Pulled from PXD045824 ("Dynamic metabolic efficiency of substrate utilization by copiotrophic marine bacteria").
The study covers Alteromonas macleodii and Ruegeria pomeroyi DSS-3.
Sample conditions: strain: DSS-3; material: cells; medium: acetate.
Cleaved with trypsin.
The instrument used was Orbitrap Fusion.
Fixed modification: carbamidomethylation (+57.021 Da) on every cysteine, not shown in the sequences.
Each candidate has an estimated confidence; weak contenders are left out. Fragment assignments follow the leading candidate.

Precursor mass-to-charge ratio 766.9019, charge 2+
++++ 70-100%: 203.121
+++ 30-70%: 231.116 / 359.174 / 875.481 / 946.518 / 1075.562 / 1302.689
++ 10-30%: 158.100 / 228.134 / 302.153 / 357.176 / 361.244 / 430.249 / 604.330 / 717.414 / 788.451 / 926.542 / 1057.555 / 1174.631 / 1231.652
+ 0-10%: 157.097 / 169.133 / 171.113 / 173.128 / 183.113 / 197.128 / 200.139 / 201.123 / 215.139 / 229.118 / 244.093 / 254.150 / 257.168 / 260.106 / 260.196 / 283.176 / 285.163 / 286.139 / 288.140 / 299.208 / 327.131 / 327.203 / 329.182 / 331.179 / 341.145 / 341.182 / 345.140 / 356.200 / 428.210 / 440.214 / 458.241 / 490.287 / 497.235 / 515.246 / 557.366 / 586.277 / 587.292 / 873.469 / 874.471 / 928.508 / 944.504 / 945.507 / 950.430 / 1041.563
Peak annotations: 260.196 = y2; 361.244 = y3; 490.287 = y4; 604.330 = y5; 717.414 = y6; 788.451 = y7; 875.481 = y8; 946.518 = y9; 1075.562 = y10; 1174.631 = y11; 1231.652 = y12; 1302.689 = y13; 231.116 = b2; 302.153 = b3; 359.174 = b4; 458.241 = b5; 928.508 = y9-H2O; 1057.555 = y10-H2O; 203.121 = a2; 331.179 = a4; 430.249 = a5; 157.097 = internal GV; 171.113 = internal VA; 197.128 = internal TL-H2O; 200.139 = internal LN-CO; 201.123 = internal VE-CO; 215.139 = internal TL; 228.134 = internal LN; 229.118 = internal VE; 244.093 = internal NE; 286.139 = internal GVE; 327.131 = internal NET-H2O; 327.203 = internal VAGV; 345.140 = internal NET; 357.176 = internal LNE; 428.210 = internal ALNE
Candidate peptides: {"MVAGVEASALNETLK": "confident"}
Mods: none; Monoisotopic mass: 1531.7916 Da; Precursor error: -1.5 ppm; Organism: Ruegeria pomeroyi; Measured neutral mass: 1531.789 Da